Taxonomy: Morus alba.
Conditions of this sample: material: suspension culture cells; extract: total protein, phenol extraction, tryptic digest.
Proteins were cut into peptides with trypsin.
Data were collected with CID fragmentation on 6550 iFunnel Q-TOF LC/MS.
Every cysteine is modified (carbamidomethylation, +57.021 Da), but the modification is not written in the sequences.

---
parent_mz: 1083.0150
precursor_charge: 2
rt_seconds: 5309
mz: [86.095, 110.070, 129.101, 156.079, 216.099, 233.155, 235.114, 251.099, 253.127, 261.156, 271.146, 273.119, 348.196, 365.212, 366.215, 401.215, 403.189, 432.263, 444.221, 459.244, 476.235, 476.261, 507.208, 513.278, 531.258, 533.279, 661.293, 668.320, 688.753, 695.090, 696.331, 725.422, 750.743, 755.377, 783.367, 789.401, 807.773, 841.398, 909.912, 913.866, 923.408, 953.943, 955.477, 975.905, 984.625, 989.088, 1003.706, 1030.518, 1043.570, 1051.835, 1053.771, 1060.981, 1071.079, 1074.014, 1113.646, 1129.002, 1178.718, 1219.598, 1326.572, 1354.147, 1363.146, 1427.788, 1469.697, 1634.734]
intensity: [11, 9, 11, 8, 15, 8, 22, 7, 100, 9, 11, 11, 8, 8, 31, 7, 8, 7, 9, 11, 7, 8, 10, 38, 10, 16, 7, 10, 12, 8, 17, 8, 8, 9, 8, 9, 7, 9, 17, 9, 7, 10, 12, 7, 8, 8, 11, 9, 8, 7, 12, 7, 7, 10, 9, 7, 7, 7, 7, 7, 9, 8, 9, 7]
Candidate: LFSQGYSYTYDDVIFLPH (99%)
Monoisotopic mass: 2164.0153 Da
Cleavages seen: 12 of 17
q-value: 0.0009
Protein: Inosine-5'-monophosphate dehydrogenase (L484_019247, W9RD41)
Measured neutral mass: 2164.015 Da
Peptide ends: one end was not made by the enzyme
Order not shown by the fragments: L1-F2, Q4-G5, T9-Y10, V13-I14
Explained peaks:
253.127  y2
513.278  y4
366.215  y3
696.331  b6
533.279  b5
216.099  internal-SQ
955.477  y8
273.119  internal-SQG
86.095  imm. L/I
1074.014  precursor-H2O^2
1469.697  y12
261.156  b2
110.070  imm. H
348.196  b3
783.367  b7
725.422  y6
156.079  y1
1634.734  b14-H2O
1219.598  y10